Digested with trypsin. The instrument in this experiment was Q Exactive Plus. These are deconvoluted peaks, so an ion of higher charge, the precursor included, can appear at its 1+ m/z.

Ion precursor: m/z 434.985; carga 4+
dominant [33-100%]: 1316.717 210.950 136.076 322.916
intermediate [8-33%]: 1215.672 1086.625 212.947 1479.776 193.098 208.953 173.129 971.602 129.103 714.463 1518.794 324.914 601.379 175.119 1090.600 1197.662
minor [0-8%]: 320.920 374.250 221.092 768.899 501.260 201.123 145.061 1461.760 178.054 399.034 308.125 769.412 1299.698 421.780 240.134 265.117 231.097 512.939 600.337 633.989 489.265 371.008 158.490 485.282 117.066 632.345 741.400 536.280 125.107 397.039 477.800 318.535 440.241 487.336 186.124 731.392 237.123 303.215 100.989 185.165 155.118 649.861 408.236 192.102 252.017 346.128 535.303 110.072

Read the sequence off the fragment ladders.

The neutral mass of the precursor (m/z 434.985, 4+) is 1735.911 Da.

For the y series, read from the C-terminus and start from water plus a proton (19.018):
y1 175.119: +156.101 = R
y2 303.215: +128.096 = K
y3 374.250: +71.035 = A
y4 487.336: +113.086 = L/I
y5 601.379: +114.043 = N
y6 714.463: +113.084 = L/I
y8 971.602: +257.139 = a mass that would fit E + K, or R + T
y9 1086.625: +115.023 = D
y10 1215.672: +129.047 = E
y11 1316.717: +101.045 = T
y12 1479.776: +163.059 = Y
Gap between the last y ion and the whole peptide (MH+): 257.14 = a mass that would fit E + K, or R + T

Result: <257.14>YTED<257.139>LNLAKR, incomplete where a mass is shown. I and L are not distinguished.

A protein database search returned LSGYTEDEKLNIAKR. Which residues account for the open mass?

The gap of 257.14 is LSG, calculated 257.138.
The gap of 257.139 is EK, calculated 257.138.
Peptide mass: 1735.910 Da (calculated).

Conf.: firm
Peak labels:
y1 175.119
y2 303.215
y3 374.250
y4 487.336
y5 601.379
y6 714.463
y7(2+) 421.780
y8 971.602
y9 1086.625
y10 1215.672
y11 1316.717
y12 1479.776
y13(2+) 768.899
y13(3+) 512.939
b2 201.123
y9-NH3(2+) 535.303
y10-H2O 1197.662
y11-NH3 1299.698
y11-H2O(2+) 649.861
y12-H2O 1461.760
y12-H2O(2+) 731.392
y13-H2O 1518.794
b3-H2O 240.134
a2 173.129
internal SG-CO 117.066
internal SG 145.061
internal GY-CO 193.098
internal GY 221.092
internal TE 231.097
internal YT-CO 237.123
internal YT 265.117
internal SGY 308.125
Y immonium 136.076